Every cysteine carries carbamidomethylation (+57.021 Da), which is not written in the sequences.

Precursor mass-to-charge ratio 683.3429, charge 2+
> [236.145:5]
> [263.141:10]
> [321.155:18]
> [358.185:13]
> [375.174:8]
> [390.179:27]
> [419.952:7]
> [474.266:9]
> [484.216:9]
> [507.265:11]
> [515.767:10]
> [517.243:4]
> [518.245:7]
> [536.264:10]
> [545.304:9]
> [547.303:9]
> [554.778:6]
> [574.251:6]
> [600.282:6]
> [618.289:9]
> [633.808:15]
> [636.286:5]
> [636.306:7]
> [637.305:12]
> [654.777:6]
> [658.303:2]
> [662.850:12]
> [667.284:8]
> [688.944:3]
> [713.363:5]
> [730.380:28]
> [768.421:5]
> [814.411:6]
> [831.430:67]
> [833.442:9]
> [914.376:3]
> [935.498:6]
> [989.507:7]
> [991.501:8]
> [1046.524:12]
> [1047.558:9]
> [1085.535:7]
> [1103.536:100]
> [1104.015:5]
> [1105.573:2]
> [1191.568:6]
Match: VYGGGTTGQAEAVR [99%]
Modifications: none
Formula: C57H92N18O21
Calculated monoisotopic mass: 1364.6684 Da
Intensity explained: 55%
Bond coverage: 9 of 13
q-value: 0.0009
Protein: Small ribosomal subunit protein uS9 (rpsI, A0A1M6R974)
Species: Flavobacterium johnsoniae
Measured neutral mass: 1364.671 Da
Termini: one end was not made by the enzyme
Peak assignments:
> [236.145:5] <unassigned>
> [263.141:10] <b2>
> [321.155:18] <unassigned>
> [358.185:13] <unassigned>
> [375.174:8] <unassigned>
> [390.179:27] <unassigned>
> [419.952:7] <unassigned>
> [474.266:9] <y4>
> [484.216:9] <unassigned>
> [507.265:11] <unassigned>
> [515.767:10] <unassigned>
> [517.243:4] <b6-H2O>
> [518.245:7] <unassigned>
> [536.264:10] <unassigned>
> [545.304:9] <y5>
> [547.303:9] <unassigned>
> [554.778:6] <unassigned>
> [574.251:6] <unassigned>
> [600.282:6] <unassigned>
> [618.289:9] <b7-H2O>
> [633.808:15] <y13++>
> [636.286:5] <unassigned>
> [636.306:7] <b7>
> [637.305:12] <unassigned>
> [654.777:6] <unassigned>
> [658.303:2] <unassigned>
> [662.850:12] <unassigned>
> [667.284:8] <unassigned>
> [688.944:3] <unassigned>
> [713.363:5] <y7-NH3>
> [730.380:28] <y7>
> [768.421:5] <unassigned>
> [814.411:6] <y8-NH3>
> [831.430:67] <y8>
> [833.442:9] <unassigned>
> [914.376:3] <unassigned>
> [935.498:6] <unassigned>
> [989.507:7] <y10>
> [991.501:8] <unassigned>
> [1046.524:12] <y11>
> [1047.558:9] <unassigned>
> [1085.535:7] <y12-H2O>
> [1103.536:100] <y12>
> [1104.015:5] <unassigned>
> [1105.573:2] <unassigned>
> [1191.568:6] <b13>

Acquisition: This one is from Flavobacterium johnsoniae. Conditions of this sample: medium: CYE medium. Proteins were cut into peptides with trypsin. Instrument: timsTOF Pro.